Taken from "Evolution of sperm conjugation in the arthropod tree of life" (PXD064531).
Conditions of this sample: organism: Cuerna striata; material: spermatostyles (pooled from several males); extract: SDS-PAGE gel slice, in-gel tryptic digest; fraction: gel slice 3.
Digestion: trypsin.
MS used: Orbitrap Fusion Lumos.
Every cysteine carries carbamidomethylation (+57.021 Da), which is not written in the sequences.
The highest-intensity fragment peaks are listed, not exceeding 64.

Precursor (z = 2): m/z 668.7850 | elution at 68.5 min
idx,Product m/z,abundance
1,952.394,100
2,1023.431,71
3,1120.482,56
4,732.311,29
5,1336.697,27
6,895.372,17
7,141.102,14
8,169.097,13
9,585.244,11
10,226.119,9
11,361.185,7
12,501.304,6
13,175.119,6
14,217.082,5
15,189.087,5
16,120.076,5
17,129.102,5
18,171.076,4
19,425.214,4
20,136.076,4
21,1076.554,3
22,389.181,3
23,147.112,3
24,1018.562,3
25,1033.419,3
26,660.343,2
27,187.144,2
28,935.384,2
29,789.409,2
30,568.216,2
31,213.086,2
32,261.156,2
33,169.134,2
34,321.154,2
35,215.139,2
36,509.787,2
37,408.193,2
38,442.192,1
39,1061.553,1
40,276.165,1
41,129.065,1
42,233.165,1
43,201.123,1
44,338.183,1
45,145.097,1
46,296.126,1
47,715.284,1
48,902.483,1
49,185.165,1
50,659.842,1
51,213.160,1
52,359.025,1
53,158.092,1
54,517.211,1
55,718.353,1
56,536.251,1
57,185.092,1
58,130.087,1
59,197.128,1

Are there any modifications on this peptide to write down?
Nope.

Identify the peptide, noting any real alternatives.
TDPAGYFCSYR (0.99)

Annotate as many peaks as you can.
129.065 is int AG, 136.076 is Y immonium, 141.102 is int PA-CO, 158.092 is y1-NH3, 169.097 is int PA, 175.119 is y1, 185.092 is int DP-CO, 189.087 is a2, 213.086 is int DP, 217.082 is b2, 226.119 is int PAG, 296.126 is b3-H2O, 321.154 is y2-NH3, 338.183 is y2, 389.181 is int PAGY, 425.214 is y3, 442.192 is b5, 536.251 is int PAGYF, 568.216 is y4-NH3, 585.244 is y4, 715.284 is y5-NH3, 732.311 is y5, 895.372 is y6, 952.394 is y7, 1023.431 is y8, 1120.482 is y9

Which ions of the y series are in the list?
y1, y2, y3, y4, y5, y6, y7, y8 and y9.